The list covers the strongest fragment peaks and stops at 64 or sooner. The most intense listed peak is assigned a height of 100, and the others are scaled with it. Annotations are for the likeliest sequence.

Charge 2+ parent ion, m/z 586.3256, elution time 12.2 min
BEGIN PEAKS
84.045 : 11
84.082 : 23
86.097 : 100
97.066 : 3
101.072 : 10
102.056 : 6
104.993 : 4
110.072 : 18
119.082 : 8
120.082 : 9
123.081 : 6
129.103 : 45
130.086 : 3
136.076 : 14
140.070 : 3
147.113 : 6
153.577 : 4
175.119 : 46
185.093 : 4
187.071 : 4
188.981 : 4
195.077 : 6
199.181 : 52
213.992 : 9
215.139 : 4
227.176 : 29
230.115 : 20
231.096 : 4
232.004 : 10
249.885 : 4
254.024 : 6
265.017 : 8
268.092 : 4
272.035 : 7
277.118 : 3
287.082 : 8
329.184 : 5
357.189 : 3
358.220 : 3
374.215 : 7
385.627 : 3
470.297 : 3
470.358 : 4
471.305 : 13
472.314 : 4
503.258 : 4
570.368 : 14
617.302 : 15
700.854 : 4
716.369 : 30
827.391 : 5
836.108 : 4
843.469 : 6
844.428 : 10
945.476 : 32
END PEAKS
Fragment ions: 175.119 -> y1 +R, 374.215 -> y3 +QA, 503.258 -> y4 +E, 617.302 -> y5 +N, 716.369 -> y6 +V, 844.428 -> y7 +Q, 945.476 -> y8 +T, 227.176 -> b2 +LI, 357.189 -> y3-NH3, 199.181 -> a2, 215.139 -> internal IT, 230.115 -> internal TQ, 329.184 -> internal TQV, 84.045 -> imm E-H2O, 86.097 -> imm L/I, 101.072 -> imm Q, 102.056 -> imm E
What it could be:
  LITQVNEQAR (near certain, 99%)
Mods: none; Molecular formula: C49H86N16O17; Cleavages seen: 7 of 9; Source protein: Signal recognition particle receptor FtsY (ftsY, A0A0K2GIP2); Species: Nitrospira moscoviensis; Order not fixed by the main ion series: Q8-A9

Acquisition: Sampled organism(s): Nitrospira moscoviensis. The sample: strain: M-1; genome: NZ_CP011801.1; material: cells; medium: NOB mineral salts medium with nitrite; setting: membrane bioreactor, steady state; extract: membrane protein fraction (DDM solubilised). Digestion enzyme: trypsin. Instrument: Q Exactive.